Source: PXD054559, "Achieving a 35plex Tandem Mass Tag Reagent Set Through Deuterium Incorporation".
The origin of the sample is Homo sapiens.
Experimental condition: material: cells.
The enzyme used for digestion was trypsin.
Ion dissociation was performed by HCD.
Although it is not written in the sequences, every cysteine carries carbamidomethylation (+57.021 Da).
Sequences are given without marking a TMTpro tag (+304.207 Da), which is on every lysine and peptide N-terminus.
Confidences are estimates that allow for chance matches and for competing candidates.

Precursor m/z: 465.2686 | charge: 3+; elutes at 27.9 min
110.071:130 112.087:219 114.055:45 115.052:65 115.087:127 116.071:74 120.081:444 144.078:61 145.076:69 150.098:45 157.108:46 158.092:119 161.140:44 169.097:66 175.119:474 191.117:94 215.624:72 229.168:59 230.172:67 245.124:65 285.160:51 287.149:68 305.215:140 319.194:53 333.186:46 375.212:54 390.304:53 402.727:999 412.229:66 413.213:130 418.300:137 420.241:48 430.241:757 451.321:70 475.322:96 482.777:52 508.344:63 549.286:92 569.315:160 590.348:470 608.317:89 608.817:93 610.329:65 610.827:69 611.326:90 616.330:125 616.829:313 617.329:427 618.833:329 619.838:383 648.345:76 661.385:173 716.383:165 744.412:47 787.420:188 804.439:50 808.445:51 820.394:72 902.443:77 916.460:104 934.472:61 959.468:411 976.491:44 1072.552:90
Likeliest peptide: LGDAFRPASR
P(correct): 0.99
Modifications: only the fixed ones
Monoisotopic mass: 1392.7798 Da
Precursor mass error: +3.0 ppm
Matched intensity: 61%
Bond coverage: 8 of 9
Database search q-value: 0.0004
Source protein: Protein Shroom1 (SHROOM1, Q2M3G4)
Precursor neutral mass: 1392.784 Da
Peak assignments: immonium R-NH3 at 112.087, immonium F at 120.081, y1-H2O at 157.108, y1-NH3 at 158.092, int. PA at 169.097, y1 at 175.119, y4++ at 215.624, y2-NH3 at 245.124, y5-NH3++ at 285.160, tag ion at 305.215, y3 at 333.186, int. AFR at 375.212, a1 at 390.304, y7++ at 402.727, y4-H2O at 412.229, y4-NH3 at 413.213, b1 at 418.300, y4 at 430.241, b2 at 475.322, b6++ at 482.777, y5-NH3 at 569.315, b3 at 590.348, b4 at 661.385, y6-NH3 at 716.383, y7-NH3 at 787.420, y7 at 804.439, b5 at 808.445, y8-NH3 at 902.443, y9-NH3 at 959.468, y9 at 976.491